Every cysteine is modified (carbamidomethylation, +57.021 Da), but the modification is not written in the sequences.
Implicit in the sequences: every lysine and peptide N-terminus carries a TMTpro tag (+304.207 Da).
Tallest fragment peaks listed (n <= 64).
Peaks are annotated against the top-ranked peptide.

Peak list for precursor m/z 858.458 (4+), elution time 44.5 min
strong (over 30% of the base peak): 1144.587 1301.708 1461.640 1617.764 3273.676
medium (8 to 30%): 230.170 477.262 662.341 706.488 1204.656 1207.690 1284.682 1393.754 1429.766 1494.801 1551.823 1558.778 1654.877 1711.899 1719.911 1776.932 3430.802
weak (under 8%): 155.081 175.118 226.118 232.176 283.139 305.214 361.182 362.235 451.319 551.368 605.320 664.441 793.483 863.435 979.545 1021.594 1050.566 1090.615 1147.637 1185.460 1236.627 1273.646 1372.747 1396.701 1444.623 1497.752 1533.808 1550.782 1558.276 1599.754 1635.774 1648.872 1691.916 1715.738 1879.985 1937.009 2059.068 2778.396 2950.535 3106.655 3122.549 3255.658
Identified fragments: 155.08 int(GP), 175.12 y(1), 226.12 int(PQ), 283.14 int(GPQ), 305.21 tag ion, 362.24 b(1), 477.26 b(2), 605.32 b(3), 662.34 b(4), 664.44 y(3), 793.48 y(4), 979.55 y(6), 1147.64 y(8), 1204.66 y(9), 1207.69 b(6), 1284.68 y(10)-NH3, 1301.71 y(10), 1372.75 y(11), 1393.75 b(8), 1429.77 y(12), 1494.80 b(9), 1533.81 b(10)-H2O, 1551.82 b(10), 1648.87 b(11), 1654.88 y(14), 1691.92 a(12), 1711.90 y(15), 1719.91 b(12), 1776.93 b(13), 1879.99 y(17), 1937.01 y(18), 2059.07 b(16), 3430.80 precursor
Proposed peptides:
  GDQGP[Oxidation]KGETGPAGPQGAPGPAGEEGKR | 90%
Chemical formula: C127[13C]21H239N37[15N]6O49
Protein's organism: Mus musculus
Measured neutral mass: 3429.803 Da
Order not shown by the fragments: P5-K6, G7-E8, P14-Q15, P20-A21, G22-E23, G25-K26

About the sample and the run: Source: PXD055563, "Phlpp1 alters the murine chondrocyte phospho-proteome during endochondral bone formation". Species: Mus musculus. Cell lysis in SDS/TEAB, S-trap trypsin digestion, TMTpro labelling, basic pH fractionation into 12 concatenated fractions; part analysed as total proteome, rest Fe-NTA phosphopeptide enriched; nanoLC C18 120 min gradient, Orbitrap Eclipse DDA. Recorded for this sample: material: chondrocytes; extract: total protein (unenriched); fraction: 10. Proteins were subjected to digestion with trypsin.